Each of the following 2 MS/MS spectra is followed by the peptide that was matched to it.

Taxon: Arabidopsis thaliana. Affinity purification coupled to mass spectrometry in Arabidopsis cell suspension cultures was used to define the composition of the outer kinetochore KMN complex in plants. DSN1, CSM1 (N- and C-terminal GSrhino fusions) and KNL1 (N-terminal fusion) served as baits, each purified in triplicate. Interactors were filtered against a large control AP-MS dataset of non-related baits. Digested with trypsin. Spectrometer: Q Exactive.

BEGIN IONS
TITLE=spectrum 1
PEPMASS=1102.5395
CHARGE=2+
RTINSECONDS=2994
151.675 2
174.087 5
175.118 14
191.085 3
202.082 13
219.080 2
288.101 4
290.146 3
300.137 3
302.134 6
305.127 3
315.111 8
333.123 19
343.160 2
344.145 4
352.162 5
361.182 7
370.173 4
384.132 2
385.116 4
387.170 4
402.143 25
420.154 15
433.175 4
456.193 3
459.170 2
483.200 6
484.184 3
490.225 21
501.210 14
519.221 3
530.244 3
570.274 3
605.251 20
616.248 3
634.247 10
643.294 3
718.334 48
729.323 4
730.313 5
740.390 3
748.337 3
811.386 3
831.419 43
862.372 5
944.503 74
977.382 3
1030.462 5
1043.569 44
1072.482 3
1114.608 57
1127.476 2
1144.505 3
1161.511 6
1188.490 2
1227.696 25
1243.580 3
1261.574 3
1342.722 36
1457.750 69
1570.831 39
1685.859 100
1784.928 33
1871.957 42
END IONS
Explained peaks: y1+ +R at 175.118; y2+ +D at 290.146; y3+ +A at 361.182; y4+ +E at 490.225; y5+ +D at 605.251; y6+ +L at 718.334; y7+ +I at 831.419; y8+ +L at 944.503; y9+ +V at 1043.569; y10+ +A at 1114.608; y11+ +L at 1227.696; y12+ +D at 1342.722; y13+ +D at 1457.750; y14+ +L at 1570.831; y15+ +D at 1685.859; y16+ +V at 1784.928; y17+ +S at 1871.957; b2+ +NS at 202.082; b3+ +M at 333.123; b4+ +S at 420.154; b5+ +V at 519.221; b6+ +D at 634.247; b9+ +LDD at 977.382; b11+ +LA at 1161.511; b3-H2O+ at 315.111; b4-H2O+ at 402.143; b5-H2O+ at 501.210; b7-H2O+ at 729.323; b7-NH3+ at 730.313; a2+ at 174.087; a3+ at 305.127; internal SM-CO at 191.085; internal SM at 219.080; internal SVD at 302.134; internal DLD at 344.145; internal MSVD at 433.175; internal DLDD at 459.170
Top hit: NSMSVDLDDLAVLILDEADR [99%]
Formula: C92H154N24O36S; Theoretical neutral mass: 2203.0678 Da; Matched intensity: 90%; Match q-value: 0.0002

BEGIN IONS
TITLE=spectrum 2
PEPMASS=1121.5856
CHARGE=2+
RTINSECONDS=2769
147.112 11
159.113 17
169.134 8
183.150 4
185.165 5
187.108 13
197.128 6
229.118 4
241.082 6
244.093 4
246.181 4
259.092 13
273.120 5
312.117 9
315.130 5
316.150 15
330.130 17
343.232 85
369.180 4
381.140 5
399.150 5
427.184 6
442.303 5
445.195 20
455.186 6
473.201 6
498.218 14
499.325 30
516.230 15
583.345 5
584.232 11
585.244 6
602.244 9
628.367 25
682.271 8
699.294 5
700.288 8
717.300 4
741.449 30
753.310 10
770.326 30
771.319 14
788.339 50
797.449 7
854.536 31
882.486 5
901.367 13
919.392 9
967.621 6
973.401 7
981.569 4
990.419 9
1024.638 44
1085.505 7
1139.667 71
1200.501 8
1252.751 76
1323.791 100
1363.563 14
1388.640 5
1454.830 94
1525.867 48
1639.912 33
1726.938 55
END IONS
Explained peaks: y1+ +K at 147.112; y2+ +V at 246.181; y3+ +P at 343.232; y4+ +V at 442.303; y5+ +G at 499.325; y6+ +E at 628.367; y7+ +L at 741.449; y8+ +I at 854.536; y9+ +I at 967.621; y10+ +G at 1024.638; y11+ +D at 1139.667; y12+ +L at 1252.751; y13+ +A at 1323.791; y14+ +M at 1454.830; y15+ +A at 1525.867; y16+ +N at 1639.912; y17+ +S at 1726.938; b2+ +SV at 187.108; b3+ +E at 316.150; b4+ +E at 445.195; b5+ +A at 516.230; b7+ +SN at 717.300; b8+ +A at 788.339; b9+ +M at 919.392; b10+ +A at 990.419; b14+ at 1388.640; b4-H2O+ at 427.184; b5-H2O+ at 498.218; b7-H2O+ at 699.294; b8-H2O+ at 770.326; b8-NH3+ at 771.319; b9-H2O+ at 901.367; b10-NH3+ at 973.401; a2+ at 159.113; internal VP-CO at 169.134; internal VP at 197.128; internal VE at 229.118; internal EE-H2O at 241.082; internal EE at 259.092; internal ASN at 273.120; internal EEA-H2O at 312.117; internal EEA at 330.130
Top hit: SVEEASNAMALDGIILEGVPVK [99%]
Formula: C97H164N24O34S; Theoretical neutral mass: 2241.1562 Da; Matched intensity: 88%; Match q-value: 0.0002